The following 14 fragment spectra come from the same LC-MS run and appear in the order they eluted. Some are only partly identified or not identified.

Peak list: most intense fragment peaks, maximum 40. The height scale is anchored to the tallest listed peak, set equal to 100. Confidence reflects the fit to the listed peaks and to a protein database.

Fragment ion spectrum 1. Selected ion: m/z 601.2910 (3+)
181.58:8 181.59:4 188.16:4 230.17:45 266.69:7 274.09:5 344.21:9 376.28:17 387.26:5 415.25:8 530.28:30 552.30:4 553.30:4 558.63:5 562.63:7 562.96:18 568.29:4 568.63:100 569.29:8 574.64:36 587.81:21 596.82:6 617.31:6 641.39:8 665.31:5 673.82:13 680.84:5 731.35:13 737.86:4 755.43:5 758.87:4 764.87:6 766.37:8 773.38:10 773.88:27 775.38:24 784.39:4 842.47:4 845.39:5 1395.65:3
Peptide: [TMT6plex]-NADSNNSNGS[Phospho]RK[TMT6plex]
Confidence: 0.75
Other candidates: [TMT6plex]-NADSNNS[Phospho]NGSRK[TMT6plex], probability 0.25
The peaks do not settle the modification site.
From protein: Uncharacterized protein (PF3D7_0719000, Q8IBR1); Taxon: Plasmodium falciparum; Observed mass: 1800.851 Da
Peak assignments (top candidate): y1+ 376.28, y2++ 266.69, b1+ 344.21, b2+ 415.25, b3+ 530.28, b4+ 617.31, b5+ 731.35, b6+ 845.39, y9-H3PO4++ 587.81, y11-H3PO4++ 680.84, a2+ 387.26, p-H3PO4+++ 568.63, whole tag 230.17

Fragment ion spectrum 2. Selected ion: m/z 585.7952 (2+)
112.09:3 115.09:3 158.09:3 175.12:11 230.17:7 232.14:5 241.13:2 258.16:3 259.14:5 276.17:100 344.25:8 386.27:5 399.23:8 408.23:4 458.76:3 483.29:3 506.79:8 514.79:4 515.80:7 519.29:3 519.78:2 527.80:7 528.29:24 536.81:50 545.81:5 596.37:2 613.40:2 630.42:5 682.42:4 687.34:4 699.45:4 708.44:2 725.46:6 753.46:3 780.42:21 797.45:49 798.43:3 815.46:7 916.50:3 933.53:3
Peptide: [TMT6plex]-RNLS[Phospho]DTR
Confidence: 0.99
Mods: a TMT 6/10/11-plex tag on the N-terminus and phosphorylation on S4; Chemical formula: C41[13C]4H81N15[15N]O18P; Explained intensity: 65%; From protein: Nuclear polyadenylated RNA-binding protein NAB2, putative (PF3D7_0623100, C6KT67); Taxon: Plasmodium falciparum; Observed mass: 1169.576 Da; Residues whose order the peaks leave open: N2-L3, S4-D5
Peak assignments: y1+ 175.12, y2+ 276.17, b1+ 386.27, b3+ 613.40, y1-NH3+ 158.09, y2-H2O+ 258.16, y2-NH3+ 259.14, y6-H3PO4+ 687.34, b2-NH3+ 483.29, b3-NH3+ 596.37, b4-H3PO4+ 682.42, b5-H3PO4+ 797.45, b5-H3PO4++ 399.23, p-H3PO4++ 536.81, R-NH3 immonium 112.09, whole tag 230.17

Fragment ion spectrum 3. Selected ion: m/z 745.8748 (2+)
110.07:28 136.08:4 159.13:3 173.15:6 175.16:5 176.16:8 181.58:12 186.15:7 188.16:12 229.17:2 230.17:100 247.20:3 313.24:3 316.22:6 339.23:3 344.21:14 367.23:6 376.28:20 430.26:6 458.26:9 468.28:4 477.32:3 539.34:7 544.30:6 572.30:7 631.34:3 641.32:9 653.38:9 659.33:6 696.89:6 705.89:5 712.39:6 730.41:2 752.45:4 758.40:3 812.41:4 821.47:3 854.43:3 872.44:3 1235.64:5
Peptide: [TMT6plex]-NNNS[Phospho]VNYK[TMT6plex]
Confidence: 0.99
Mods: a TMT 6/10/11-plex tag on the N-terminus, phosphorylation on S4 and a TMT 6/10/11-plex tag on K8; Chemical formula: C55[13C]8H102N15[15N]2O22P; Explained intensity: 60%; From protein: HECT-type E3 ubiquitin transferase (PF3D7_0704600, C0H4K6); Taxon: Plasmodium falciparum; Observed mass: 1489.735 Da; Residues whose order the peaks leave open: none
Peak assignments: y1+ 376.28, y2+ 539.34, y3+ 653.38, y4+ 752.45, b1+ 344.21, b2+ 458.26, b3+ 572.30, y5-H3PO4+ 821.47, b4-H3PO4+ 641.32, b6-H3PO4+ 854.43, a1+ 316.22, a2+ 430.26, a3+ 544.30, p-H3PO4++ 696.89, Y immonium 136.08, whole tag 230.17

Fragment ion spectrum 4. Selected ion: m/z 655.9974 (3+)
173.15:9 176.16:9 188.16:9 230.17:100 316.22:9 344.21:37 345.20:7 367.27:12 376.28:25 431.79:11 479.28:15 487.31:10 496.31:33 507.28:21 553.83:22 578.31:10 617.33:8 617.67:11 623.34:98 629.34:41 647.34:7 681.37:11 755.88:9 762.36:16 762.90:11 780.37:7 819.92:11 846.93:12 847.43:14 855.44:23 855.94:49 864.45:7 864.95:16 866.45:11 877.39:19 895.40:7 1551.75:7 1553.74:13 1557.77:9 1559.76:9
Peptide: [TMT6plex]-NYAS[Phospho]DDEEK[TMT6plex]K[TMT6plex]
Confidence: 0.99
Mods: a TMT 6/10/11-plex tag on the N-terminus, phosphorylation on S4, a TMT 6/10/11-plex tag on K9 and a TMT 6/10/11-plex tag on K10; Chemical formula: C73[13C]12H136N16[15N]3O31P; Explained intensity: 61%; From protein: Putative histone-lysine N-methyltransferase 1 (SET1, C6KTD2); Taxon: Plasmodium falciparum; Observed mass: 1964.970 Da; Residues whose order the peaks leave open: S4-D5
Peak assignments: y1+ 376.28, y2++ 367.27, y3++ 431.79, y4++ 496.31, y5++ 553.83, b1+ 344.21, b2+ 507.28, b3+ 578.31, y4-H2O++ 487.31, y8-H3PO4++ 681.37, y9-H3PO4++ 762.90, b4-H3PO4+ 647.34, b5-H3PO4+ 762.36, b6-H3PO4+ 877.39, a1+ 316.22, a2+ 479.28, p-H3PO4+++ 623.34, whole tag 230.17

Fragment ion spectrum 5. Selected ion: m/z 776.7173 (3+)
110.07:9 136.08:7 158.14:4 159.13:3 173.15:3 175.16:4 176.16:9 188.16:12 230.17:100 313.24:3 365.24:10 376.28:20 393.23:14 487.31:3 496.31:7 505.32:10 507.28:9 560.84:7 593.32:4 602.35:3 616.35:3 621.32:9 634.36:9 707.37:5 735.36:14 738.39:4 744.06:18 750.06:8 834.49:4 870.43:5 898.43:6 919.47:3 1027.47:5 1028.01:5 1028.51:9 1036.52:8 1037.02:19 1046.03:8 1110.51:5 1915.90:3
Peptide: [TMT6plex]-YNNNYET[Phospho]EK[TMT6plex]EEK[TMT6plex]
Confidence: 0.99
Mods: a TMT 6/10/11-plex tag on the N-terminus, phosphorylation on T7, a TMT 6/10/11-plex tag on K9 and a TMT 6/10/11-plex tag on K12; Chemical formula: C90[13C]12H158N20[15N]3O36P; Explained intensity: 71%; From protein: DnaJ protein, putative (PF3D7_0523400, Q8I3N0); Taxon: Plasmodium falciparum; Observed mass: 2327.130 Da; Residues whose order the peaks leave open: none
Peak assignments: y1+ 376.28, y2+ 505.32, y3+ 634.36, y4++ 496.31, y5++ 560.84, b1+ 393.23, b2+ 507.28, b3+ 621.32, b4+ 735.36, b5+ 898.43, b6+ 1027.47, y2-H2O+ 487.31, y3-H2O+ 616.35, y6-H3PO4++ 602.35, y11-H3PO4++ 919.47, b7-H3PO4+ 1110.51, a1+ 365.24, a3+ 593.32, a4+ 707.37, a5+ 870.43, p-H3PO4+++ 744.06, Y immonium 136.08, whole tag 230.17

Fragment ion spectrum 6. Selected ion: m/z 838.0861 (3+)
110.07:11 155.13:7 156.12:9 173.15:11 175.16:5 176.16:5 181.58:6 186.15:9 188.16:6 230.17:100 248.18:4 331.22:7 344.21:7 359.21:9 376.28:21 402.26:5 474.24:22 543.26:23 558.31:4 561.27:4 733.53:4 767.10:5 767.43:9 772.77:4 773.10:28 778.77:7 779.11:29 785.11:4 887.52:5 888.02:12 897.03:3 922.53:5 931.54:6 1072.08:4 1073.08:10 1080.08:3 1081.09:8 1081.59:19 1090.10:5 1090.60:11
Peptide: [TMT6plex]-EDS[Phospho]PNTRFNES[Phospho]IK[TMT6plex]K[TMT6plex]
Confidence: 0.50
Other candidates: [TMT6plex]-EDS[Phospho]PNT[Phospho]RFNESIK[TMT6plex]K[TMT6plex], probability 0.30; [TMT6plex]-EDSPNT[Phospho]RFNES[Phospho]IK[TMT6plex]K[TMT6plex], probability 0.10
The peaks do not settle the modification site.
From protein: FHA domain-containing protein (PF3D7_1419000, Q8ILR0); Taxon: Plasmodium falciparum; Observed mass: 2511.236 Da
Peak assignments (top candidate): y1+ 376.28, y2+ 733.53, b1+ 359.21, b2+ 474.24, y11-H3PO4++ 887.52, b3-H3PO4+ 543.26, a1+ 331.22, whole tag 230.17

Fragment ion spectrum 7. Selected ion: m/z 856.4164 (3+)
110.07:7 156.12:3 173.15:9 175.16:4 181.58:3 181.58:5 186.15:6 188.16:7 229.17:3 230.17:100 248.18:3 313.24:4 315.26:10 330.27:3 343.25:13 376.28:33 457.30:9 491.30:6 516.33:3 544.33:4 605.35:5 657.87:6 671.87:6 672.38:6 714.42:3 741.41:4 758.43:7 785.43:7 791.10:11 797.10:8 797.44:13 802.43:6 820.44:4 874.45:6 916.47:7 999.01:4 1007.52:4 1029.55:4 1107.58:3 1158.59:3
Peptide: [TMT6plex]-LNSQS[Phospho]DK[TMT6plex]EINS[Phospho]QNDK[TMT6plex]
Confidence: 0.99
Mods: a TMT 6/10/11-plex tag on the N-terminus, phosphorylation on S5, a TMT 6/10/11-plex tag on K7, phosphorylation on S11 and a TMT 6/10/11-plex tag on K15; Chemical formula: C92[13C]12H176N25[15N]3O42P2; Explained intensity: 66%; From protein: Pre-mRNA splicing factor, putative (PF3D7_0403200, Q8I1Z8); Taxon: Plasmodium falciparum; Observed mass: 2566.227 Da; Residues whose order the peaks leave open: S5-Q12
Peak assignments: y1+ 376.28, y2+ 491.30, y3+ 605.35, b1+ 343.25, b2+ 457.30, b3+ 544.33, b4+ 672.38, y5-H3PO4+ 802.43, y6-H3PO4+ 916.47, y7-H3PO4+ 1029.55, y8-H3PO4+ 1158.59, y9-H3PO4++ 758.43, b5-H3PO4+ 741.41, b8-H3PO4++ 671.87, b10-H3PO4++ 785.43, a1+ 315.26, a3+ 516.33, whole tag 230.17

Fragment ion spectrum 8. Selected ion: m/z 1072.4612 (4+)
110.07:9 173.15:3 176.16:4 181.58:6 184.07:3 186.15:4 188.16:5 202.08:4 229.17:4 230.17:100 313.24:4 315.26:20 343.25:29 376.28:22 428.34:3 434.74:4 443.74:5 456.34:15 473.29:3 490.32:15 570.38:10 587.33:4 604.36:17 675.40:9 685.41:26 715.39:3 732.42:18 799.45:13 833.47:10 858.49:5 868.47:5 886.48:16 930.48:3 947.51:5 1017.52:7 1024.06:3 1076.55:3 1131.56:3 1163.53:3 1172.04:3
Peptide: [TMT6plex]-IINDNSMNS[Phospho]SNNHFREGSNVNS[Phospho]C[Carbamidomethyl]TEENTGANNK[TMT6plex]
Confidence: 0.20
Other candidates: [TMT6plex]-IINDNSMNSS[Phospho]NNHFREGSNVNS[Phospho]C[Carbamidomethyl]TEENTGANNK[TMT6plex], probability 0.20; [TMT6plex]-IINDNSMNSSNNHFREGS[Phospho]NVNS[Phospho]C[Carbamidomethyl]TEENTGANNK[TMT6plex], probability 0.15; [TMT6plex]-IINDNSMNS[Phospho]SNNHFREGSNVNSC[Carbamidomethyl]T[Phospho]EENTGANNK[TMT6plex], probability 0.10
The peaks do not settle the modification site.
Observed mass: 4285.816 Da
Peak assignments (top candidate): y1+ 376.28, y2+ 490.32, y3+ 604.36, y4+ 675.40, y5+ 732.42, y6+ 833.47, y7+ 947.51, y8+ 1076.55, b1+ 343.25, b2+ 456.34, b3+ 570.38, b4+ 685.41, b5+ 799.45, b6+ 886.48, b7+ 1017.52, b8+ 1131.56, y2-NH3+ 473.29, y3-NH3+ 587.33, y5-NH3+ 715.39, y7-NH3+ 930.48, b6-H2O+ 868.47, b19-H3PO4++ 1172.04, a1+ 315.26, a2+ 428.34, a6+ 858.49, int. NS-H2O 184.07, int. NS 202.08, H immonium 110.07, whole tag 230.17

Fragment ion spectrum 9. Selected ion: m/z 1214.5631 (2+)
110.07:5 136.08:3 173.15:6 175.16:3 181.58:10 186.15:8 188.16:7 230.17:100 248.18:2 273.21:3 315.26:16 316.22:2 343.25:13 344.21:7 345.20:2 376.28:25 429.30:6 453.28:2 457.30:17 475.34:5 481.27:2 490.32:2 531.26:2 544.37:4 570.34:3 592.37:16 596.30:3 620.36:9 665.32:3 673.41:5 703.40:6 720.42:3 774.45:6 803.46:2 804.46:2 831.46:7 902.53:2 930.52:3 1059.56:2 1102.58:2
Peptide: [TMT6plex]-INYM[Oxidation]QVEGNM[Oxidation]DTES[Phospho]VK[TMT6plex]
Confidence: 0.90
Other candidates: [TMT6plex]-INYM[Oxidation]QVEGNM[Oxidation]DT[Phospho]ESVK[TMT6plex], probability 0.10
The peaks do not settle the modification site.
Mods: a TMT 6/10/11-plex tag on the N-terminus, oxidation on M4, oxidation on M10, phosphorylation on S14 and a TMT 6/10/11-plex tag on K16; Chemical formula: C93[13C]8H165N22[15N]2O38PS2; Explained intensity: 74%; From protein: SUMO-activating enzyme subunit (PF3D7_1237000, Q8I553); Taxon: Plasmodium falciparum; Observed mass: 2427.112 Da; Residues whose order the peaks leave open: M4-S14
Peak assignments (top candidate): y1+ 376.28, y2+ 475.34, b1+ 343.25, b2+ 457.30, b3+ 620.36, y3-H3PO4+ 544.37, y4-H3PO4+ 673.41, y5-H3PO4+ 774.45, b4-CH4SO+ 703.40, b5-CH4SO+ 831.46, b6-CH4SO+ 930.52, b7-CH4SO+ 1059.56, a1+ 315.26, a2+ 429.30, a3+ 592.37, Y immonium 136.08, whole tag 230.17

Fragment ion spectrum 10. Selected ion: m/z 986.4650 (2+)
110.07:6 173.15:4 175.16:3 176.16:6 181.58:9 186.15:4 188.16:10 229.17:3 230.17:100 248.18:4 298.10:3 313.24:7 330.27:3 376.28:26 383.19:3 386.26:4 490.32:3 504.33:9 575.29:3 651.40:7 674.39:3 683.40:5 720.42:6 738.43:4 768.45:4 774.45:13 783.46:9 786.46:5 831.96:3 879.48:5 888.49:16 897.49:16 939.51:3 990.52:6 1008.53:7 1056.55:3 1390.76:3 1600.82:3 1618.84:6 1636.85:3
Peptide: [Acetyl]-ADS[Phospho]IK[TMT6plex]S[Phospho]SNSFQK[TMT6plex]
Confidence: 0.85
Other candidates: [Acetyl]-ADS[Phospho]IK[TMT6plex]SSNS[Phospho]FQK[TMT6plex], probability 0.10
The peaks do not settle the modification site.
Mods: acetylation on the N-terminus, phosphorylation on S3, a TMT 6/10/11-plex tag on K5, phosphorylation on S6 and a TMT 6/10/11-plex tag on K12; Chemical formula: C73[13C]8H134N18[15N]2O32P2; Explained intensity: 51%; From protein: Inner membrane complex protein 1c, putative (PF3D7_1003600, Q8IK01); Taxon: Plasmodium falciparum; Observed mass: 1970.915 Da; Residues whose order the peaks leave open: A1-S6, S7-N8
Peak assignments (top candidate): y1+ 376.28, y2+ 504.33, y3+ 651.40, y4+ 738.43, y6+ 939.51, y4-H2O+ 720.42, y7-H3PO4+ 1008.53, y8-H3PO4++ 683.40, b3-H3PO4+ 298.10, b5-H3PO4+ 768.45, whole tag 230.17

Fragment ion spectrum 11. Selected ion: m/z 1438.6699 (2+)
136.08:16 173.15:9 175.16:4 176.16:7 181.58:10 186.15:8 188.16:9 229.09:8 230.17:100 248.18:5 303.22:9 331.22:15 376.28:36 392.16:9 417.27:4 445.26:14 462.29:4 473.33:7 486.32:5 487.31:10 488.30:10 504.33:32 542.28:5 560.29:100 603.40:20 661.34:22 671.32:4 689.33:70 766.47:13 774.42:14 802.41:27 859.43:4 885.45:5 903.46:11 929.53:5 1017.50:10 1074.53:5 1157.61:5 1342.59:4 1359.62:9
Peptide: [TMT6plex]-TNDEITNGS[Phospho]TDYVNNYYVQK[TMT6plex]
Confidence: 0.50
Other candidates: [TMT6plex]-TNDEITNGST[Phospho]DYVNNYYVQK[TMT6plex], probability 0.40
The peaks do not settle the modification site.
From protein: Histone-lysine N-methyltransferase SET7 (PF3D7_1115200, Q8IIL1); Taxon: Plasmodium falciparum; Observed mass: 2875.325 Da
Peak assignments (top candidate): y1+ 376.28, y2+ 504.33, y3+ 603.40, y4+ 766.47, y5+ 929.53, y7+ 1157.61, b1+ 331.22, b2+ 445.26, b3+ 560.29, b4+ 689.33, b5+ 802.41, b6+ 903.46, b7+ 1017.50, b8+ 1074.53, y2-H2O+ 486.32, y2-NH3+ 487.31, b3-H2O+ 542.28, b4-H2O+ 671.32, b6-H2O+ 885.45, b11-H3PO4+ 1359.62, a1+ 303.22, a2+ 417.27, a4+ 661.34, a5+ 774.42, int. NN 229.09, int. NNY 392.16, Y immonium 136.08, whole tag 230.17

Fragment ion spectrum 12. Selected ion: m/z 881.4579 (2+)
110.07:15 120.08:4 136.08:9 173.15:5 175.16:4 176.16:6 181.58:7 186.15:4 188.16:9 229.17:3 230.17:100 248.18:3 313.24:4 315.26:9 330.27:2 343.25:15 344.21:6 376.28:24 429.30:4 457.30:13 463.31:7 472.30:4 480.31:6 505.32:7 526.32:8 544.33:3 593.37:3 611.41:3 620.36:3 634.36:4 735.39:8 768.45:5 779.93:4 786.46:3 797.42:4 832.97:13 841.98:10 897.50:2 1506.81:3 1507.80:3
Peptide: [TMT6plex]-LNS[Phospho]IEVYEEK[TMT6plex]
Confidence: 0.90
Other candidates: [TMT6plex]-LNSIEVY[Phospho]EEK[TMT6plex], probability 0.10
The peaks do not settle the modification site.
Mods: a TMT 6/10/11-plex tag on the N-terminus, phosphorylation on S3 and a TMT 6/10/11-plex tag on K10; Chemical formula: C70[13C]8H127N14[15N]2O27P; Explained intensity: 58%; From protein: Kelch protein K13 (PF3D7_1343700, Q8IDQ2); Taxon: Plasmodium falciparum; Observed mass: 1760.901 Da; Residues whose order the peaks leave open: S3-V6
Peak assignments (top candidate): y1+ 376.28, y2+ 505.32, y3+ 634.36, y4+ 797.42, b1+ 343.25, b2+ 457.30, b3-H3PO4+ 526.32, b5-H3PO4+ 768.45, a1+ 315.26, a2+ 429.30, Y immonium 136.08, whole tag 230.17

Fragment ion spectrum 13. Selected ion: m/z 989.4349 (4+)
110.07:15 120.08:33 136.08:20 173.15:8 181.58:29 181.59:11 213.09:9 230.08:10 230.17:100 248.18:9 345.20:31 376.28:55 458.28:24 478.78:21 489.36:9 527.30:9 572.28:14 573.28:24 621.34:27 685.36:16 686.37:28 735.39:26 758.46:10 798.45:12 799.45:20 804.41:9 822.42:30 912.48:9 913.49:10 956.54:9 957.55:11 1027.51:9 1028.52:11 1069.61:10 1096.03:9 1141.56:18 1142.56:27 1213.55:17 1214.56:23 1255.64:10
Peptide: [TMT6plex]-DLYNSFEDLNES[Phospho]S[Phospho]NDEDTLRHDNYFRK[TMT6plex]
Confidence: 0.60
Other candidates: [TMT6plex]-DLYNSFEDLNES[Phospho]SNDEDT[Phospho]LRHDNYFRK[TMT6plex], probability 0.10; [TMT6plex]-DLYNSFEDLNESS[Phospho]NDEDT[Phospho]LRHDNYFRK[TMT6plex], probability 0.10
The peaks do not settle the modification site.
From protein: AP2 domain transcription factor, putative (PF3D7_0613800, C6KSY0); Taxon: Plasmodium falciparum; Observed mass: 3953.710 Da
Peak assignments (top candidate): y1+ 376.28, y5++ 478.78, b1+ 345.20, b2+ 458.28, b3+ 621.34, b4+ 735.39, b5+ 822.42, b8+ 1213.55, b5-H2O+ 804.41, int. ND 230.08, H immonium 110.07, F immonium 120.08, Y immonium 136.08, whole tag 230.17, b8+ M+1 1214.56

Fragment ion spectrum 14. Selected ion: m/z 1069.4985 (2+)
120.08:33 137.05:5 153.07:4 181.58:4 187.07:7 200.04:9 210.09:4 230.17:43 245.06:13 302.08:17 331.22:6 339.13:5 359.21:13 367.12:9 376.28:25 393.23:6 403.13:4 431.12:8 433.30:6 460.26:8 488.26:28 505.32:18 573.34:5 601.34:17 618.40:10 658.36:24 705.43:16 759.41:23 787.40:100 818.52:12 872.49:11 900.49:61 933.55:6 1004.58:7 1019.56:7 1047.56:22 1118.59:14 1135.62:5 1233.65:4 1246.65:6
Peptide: [TMT6plex]-YFLS[Phospho]ETDS[Phospho]PYIGK[TMT6plex]
Confidence: 0.55
Other candidates: [TMT6plex]-YFLSET[Phospho]DS[Phospho]PYIGK[TMT6plex], probability 0.15; [TMT6plex]-YFLS[Phospho]ET[Phospho]DSPYIGK[TMT6plex], probability 0.10
The peaks do not settle the modification site.
Observed mass: 2136.982 Da
Peak assignments (top candidate): y1+ 376.28, y2+ 433.30, b1+ 393.23, F immonium 120.08, whole tag 230.17

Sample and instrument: Sample species: Plasmodium falciparum 3D7. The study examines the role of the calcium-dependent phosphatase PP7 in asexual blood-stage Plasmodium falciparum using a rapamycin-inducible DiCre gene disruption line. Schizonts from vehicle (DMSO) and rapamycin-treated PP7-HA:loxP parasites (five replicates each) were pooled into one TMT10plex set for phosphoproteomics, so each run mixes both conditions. Recorded for this sample: strain: 3D7 DiCre PP7-HA:loxP; material: schizonts (saponin-lysed parasite pellet); medium: RPMI 1640 with Albumax II in human erythrocytes; extract: SMOAC phosphopeptide enrichment, basic reversed-phase fractionation; tmt channels: vehicle (DMSO) vs rapamycin-induced PP7 disruption, 5 each; fraction: fraction 4. The protease here was trypsin. The spectra come from Orbitrap Eclipse, and fragmentation was by HCD.